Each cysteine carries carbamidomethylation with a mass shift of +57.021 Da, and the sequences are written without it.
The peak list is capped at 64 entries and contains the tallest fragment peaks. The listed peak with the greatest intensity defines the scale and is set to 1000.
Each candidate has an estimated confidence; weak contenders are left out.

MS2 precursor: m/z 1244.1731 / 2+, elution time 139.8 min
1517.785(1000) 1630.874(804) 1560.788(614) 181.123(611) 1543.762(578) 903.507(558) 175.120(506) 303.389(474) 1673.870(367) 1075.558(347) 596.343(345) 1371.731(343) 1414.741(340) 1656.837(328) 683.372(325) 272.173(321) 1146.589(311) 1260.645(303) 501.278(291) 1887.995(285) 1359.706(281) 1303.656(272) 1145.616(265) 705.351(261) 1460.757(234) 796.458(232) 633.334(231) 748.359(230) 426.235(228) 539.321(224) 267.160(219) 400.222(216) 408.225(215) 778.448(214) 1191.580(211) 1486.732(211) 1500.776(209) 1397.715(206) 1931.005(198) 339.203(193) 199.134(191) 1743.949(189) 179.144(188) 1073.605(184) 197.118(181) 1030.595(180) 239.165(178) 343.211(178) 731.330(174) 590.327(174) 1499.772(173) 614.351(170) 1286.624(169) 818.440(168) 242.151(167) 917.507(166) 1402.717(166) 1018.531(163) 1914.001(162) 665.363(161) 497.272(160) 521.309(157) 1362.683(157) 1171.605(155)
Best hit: unknown
Measured neutral mass: 2486.332 Da

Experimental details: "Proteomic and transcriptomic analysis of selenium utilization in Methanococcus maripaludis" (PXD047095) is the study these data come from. The sample was taken from Methanococcus maripaludis. Sample conditions: strain: JJ (DSM 2067); genome: CP026606; material: cells; medium: McSe medium. Digest: trypsin. Instrument: Q Exactive; fragmentation: HCD.